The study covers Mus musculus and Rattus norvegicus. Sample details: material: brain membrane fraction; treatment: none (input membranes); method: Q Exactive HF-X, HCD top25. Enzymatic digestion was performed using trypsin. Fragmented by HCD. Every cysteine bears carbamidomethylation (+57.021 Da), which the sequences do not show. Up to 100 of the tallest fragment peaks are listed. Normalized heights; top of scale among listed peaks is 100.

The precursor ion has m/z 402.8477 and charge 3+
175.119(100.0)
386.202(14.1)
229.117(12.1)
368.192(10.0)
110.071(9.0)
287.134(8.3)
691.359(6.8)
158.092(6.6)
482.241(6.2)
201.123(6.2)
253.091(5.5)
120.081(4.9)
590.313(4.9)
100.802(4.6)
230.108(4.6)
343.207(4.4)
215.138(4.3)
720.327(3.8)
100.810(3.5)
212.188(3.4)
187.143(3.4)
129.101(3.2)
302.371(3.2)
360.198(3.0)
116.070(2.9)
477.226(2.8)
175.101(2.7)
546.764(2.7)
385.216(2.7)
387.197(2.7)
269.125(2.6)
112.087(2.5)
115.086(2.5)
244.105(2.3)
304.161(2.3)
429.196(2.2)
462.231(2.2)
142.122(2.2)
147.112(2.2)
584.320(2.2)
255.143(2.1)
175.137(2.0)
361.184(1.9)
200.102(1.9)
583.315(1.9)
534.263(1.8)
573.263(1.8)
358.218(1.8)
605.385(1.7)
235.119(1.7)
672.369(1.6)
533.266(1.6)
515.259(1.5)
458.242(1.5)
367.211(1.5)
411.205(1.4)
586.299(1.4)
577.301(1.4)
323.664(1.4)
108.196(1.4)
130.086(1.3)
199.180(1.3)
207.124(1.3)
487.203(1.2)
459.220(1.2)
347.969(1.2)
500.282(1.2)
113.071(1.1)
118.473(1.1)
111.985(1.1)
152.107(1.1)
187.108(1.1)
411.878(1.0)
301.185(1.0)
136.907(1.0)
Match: HDPHFDDAPR
How sure: 99%
Mods: none
Bonds covered: 6 of 9
Stretches of unproven order: H1-D2, A8-P9
Peak labels:
m/z 110.071: Imm-H
m/z 112.087: Imm-R-NH3
m/z 120.081: Imm-F
m/z 158.092: y1-NH3
m/z 175.119: y1
m/z 207.124: int. PH-CO
m/z 235.119: int. PH
m/z 244.105: b4²⁺
m/z 253.091: b2
m/z 255.143: y2-NH3
m/z 287.134: y5²⁺
m/z 343.207: y3
m/z 429.196: y7²⁺
m/z 487.203: b4
m/z 573.263: y5
m/z 720.327: y6